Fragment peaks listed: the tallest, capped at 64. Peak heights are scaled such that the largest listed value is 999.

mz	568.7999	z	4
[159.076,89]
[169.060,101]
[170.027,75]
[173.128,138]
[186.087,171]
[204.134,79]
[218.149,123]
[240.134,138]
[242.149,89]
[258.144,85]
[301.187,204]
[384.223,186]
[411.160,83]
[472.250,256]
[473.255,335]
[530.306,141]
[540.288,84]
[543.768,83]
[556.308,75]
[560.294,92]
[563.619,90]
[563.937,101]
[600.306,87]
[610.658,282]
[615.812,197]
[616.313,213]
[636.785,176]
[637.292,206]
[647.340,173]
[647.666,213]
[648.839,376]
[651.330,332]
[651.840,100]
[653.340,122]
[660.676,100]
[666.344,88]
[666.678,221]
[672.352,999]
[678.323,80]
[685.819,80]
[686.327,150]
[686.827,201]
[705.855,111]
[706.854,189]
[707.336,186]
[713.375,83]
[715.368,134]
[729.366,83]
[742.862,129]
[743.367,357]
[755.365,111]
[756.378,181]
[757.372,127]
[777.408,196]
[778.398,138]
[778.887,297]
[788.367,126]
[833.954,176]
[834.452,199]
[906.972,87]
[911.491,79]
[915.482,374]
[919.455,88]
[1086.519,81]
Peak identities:
ion	m/z
b3-H2O	240.134
b3	258.144
y15^3+	556.308
y16^3+	610.658
y17^3+	653.340
y18^3+	672.352
y13^2+	713.375
y14^2+	777.408
y15^2+	833.954
y15^2+ isotope	834.452
y16-NH3^2+	906.972
y8	911.491
y16^2+	915.482
Peptide: GSIGQYIQDRSVGHSRVPSTK
Estimated probability: 90%
PTMs: none
Precursor mass error: -0.7 ppm
Share of listed intensity explained: 27%
Cleavages seen: 7 of 20
Source protein: Ubiquitin carboxyl-terminal hydrolase CYLD (Cyld, Q80TQ2)
Residues: 44-64
Taxon: Mus musculus
Residues whose order the peaks leave open: G1-I3, D9-G13, H14-K21
Probable second peptide in the scan: DASHPLGLQHNDGAFK [z=3] - b4 411.160, b7 678.323, y7 788.367, b9 919.455

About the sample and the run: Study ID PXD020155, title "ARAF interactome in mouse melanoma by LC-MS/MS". The sample was prepared from Mus musculus. Sample conditions: strain: NRAS-mutated mouse melanoma cells; material: cultured melanoma cells; medium: HAM F-12 with 10% fetal bovine serum; extract: anti-ARAF immunoprecipitation, on-bead tryptic digest. Proteins were cut into peptides with trypsin. Peptides were fragmented with HCD and the spectra were recorded on Q Exactive HF-X.